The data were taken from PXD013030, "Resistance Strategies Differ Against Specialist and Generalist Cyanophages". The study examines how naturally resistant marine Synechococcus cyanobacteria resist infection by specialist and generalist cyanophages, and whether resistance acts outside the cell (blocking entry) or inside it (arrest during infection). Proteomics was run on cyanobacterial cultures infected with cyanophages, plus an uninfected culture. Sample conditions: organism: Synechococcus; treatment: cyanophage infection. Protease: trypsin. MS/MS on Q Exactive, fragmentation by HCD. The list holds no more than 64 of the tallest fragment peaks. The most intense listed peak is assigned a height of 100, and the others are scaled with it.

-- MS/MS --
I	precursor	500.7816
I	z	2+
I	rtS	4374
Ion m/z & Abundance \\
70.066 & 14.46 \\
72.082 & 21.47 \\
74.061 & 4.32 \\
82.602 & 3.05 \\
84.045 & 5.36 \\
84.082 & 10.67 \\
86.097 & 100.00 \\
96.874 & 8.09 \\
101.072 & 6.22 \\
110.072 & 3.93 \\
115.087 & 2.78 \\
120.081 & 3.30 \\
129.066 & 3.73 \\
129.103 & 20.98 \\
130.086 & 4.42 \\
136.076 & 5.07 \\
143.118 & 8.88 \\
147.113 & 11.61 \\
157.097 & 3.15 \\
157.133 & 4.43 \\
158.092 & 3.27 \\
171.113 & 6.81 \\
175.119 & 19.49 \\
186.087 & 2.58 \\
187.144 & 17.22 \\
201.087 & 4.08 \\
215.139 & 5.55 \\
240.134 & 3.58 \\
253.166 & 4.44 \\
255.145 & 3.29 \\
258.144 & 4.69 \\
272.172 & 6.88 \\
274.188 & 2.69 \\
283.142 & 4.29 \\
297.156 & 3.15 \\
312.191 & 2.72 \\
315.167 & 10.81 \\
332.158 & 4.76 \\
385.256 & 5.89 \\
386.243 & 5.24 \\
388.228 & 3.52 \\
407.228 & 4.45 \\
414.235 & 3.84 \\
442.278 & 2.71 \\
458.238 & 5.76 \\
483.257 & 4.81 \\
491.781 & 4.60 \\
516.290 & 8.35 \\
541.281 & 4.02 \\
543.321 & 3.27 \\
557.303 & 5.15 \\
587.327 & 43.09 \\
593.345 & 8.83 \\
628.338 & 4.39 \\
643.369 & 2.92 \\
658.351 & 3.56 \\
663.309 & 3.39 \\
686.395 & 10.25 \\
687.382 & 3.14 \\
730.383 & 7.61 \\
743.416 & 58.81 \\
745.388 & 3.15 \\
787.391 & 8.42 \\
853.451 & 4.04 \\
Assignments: y1 = 175.119, y2 = 274.188, y3 = 388.228, y4 = 516.290, y5 = 587.327, y6 = 686.395, y7 = 743.416, b3 = 258.144, b4 = 315.167, b5 = 414.235, y1-NH3 = 158.092, b3-H2O = 240.134, b4-H2O = 297.156, a5 = 386.243, GV-CO internal = 129.103, GI-CO internal = 143.118, GV internal = 157.097, GI internal = 171.113, Imm-V = 72.082, Imm-Q-NH3 = 84.045, Imm-L/I = 86.097, Imm-Q = 101.072
Ranking: {"SGIGVAQNVR": "99%"}
Calculated monoisotopic mass: 999.5461 Da
Error: +2.5 ppm
Explained intensity: 61%
Bonds covered: 7 of 9
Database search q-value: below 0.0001
Residues the ladder does not order: S1-I3